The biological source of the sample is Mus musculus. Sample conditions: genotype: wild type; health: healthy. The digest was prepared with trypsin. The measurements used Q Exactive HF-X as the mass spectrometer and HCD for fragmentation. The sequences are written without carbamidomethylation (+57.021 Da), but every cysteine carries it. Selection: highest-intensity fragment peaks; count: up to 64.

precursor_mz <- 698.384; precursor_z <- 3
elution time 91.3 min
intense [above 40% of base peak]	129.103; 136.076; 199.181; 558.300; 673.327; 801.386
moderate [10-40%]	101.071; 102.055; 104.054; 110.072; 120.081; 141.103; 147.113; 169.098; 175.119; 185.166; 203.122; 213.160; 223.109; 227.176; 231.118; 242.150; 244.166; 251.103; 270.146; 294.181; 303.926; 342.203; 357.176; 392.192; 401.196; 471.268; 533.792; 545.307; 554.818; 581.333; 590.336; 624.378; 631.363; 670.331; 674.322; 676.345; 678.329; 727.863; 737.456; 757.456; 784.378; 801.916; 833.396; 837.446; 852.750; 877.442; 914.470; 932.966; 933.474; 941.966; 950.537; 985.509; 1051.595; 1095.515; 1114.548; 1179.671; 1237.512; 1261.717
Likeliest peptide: PAVDKLLLEEALQDSPQAR
Conf.: 99%
Modifications: none | Formula: C91H153N25O31 | Calculated mass: 2092.1164 Da | Share of listed intensity explained: 43% | Cleavages seen: 11 of 18 | Protein match: DCC-interacting protein 13-beta (Appl2, Q8K3G9)
Identified fragments: 801.386 = y7, 673.327 = y6, 558.300 = y5, 914.470 = y8, 471.268 = y4, 590.336 = b11++, 169.098 = b2, 141.103 = a2, 175.119 = y1, 1179.671 = b11, 670.331 = y12-NH3++, 985.509 = y9, 554.818 = b10++, 102.055 = Imm-E, 737.456 = b7, 101.071 = Imm-Q, 392.192 = y7-H2O++, 357.176 = internal LQD, 624.378 = b6, 581.333 = b11-H2O++, 1114.548 = y10, 401.196 = y7++
Apparently also in the isolation window: HSQFIGYPITLYLEKER, 3+, precursor 698.71. Ions: 833.396 = b7, 837.446 = y6, 950.537 = y7, 1261.717 = y10